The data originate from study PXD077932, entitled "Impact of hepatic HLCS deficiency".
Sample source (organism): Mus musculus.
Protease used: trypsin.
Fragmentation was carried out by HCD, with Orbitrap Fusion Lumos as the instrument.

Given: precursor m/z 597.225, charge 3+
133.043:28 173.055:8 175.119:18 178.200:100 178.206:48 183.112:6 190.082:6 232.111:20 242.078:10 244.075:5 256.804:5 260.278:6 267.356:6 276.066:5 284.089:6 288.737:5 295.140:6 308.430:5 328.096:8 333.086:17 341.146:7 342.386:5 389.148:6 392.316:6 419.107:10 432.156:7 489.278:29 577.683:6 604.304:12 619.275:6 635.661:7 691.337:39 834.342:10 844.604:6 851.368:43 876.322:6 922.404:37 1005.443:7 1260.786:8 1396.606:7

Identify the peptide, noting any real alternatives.
GDC[Carbamidomethyl]VEC[Carbamidomethyl]M[Oxidation]AC[Carbamidomethyl]SDNTVR, 99%

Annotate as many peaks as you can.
{"imm. C(cam)": 133.043, "b2": 173.055, "y1": 175.119, "b3": 333.086, "int(C[Carbamidomethyl]VE)": 389.148, "b4": 432.156, "y4": 489.278, "y5": 604.304, "y6": 691.337, "y7-NH3": 834.342, "y7": 851.368, "y8": 922.404, "y9-CH4SO": 1005.443}

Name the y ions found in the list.
y1, y4, y5, y6, y7 and y8.

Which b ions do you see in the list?
b2, b3 and b4.

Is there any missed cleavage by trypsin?
No missed sites.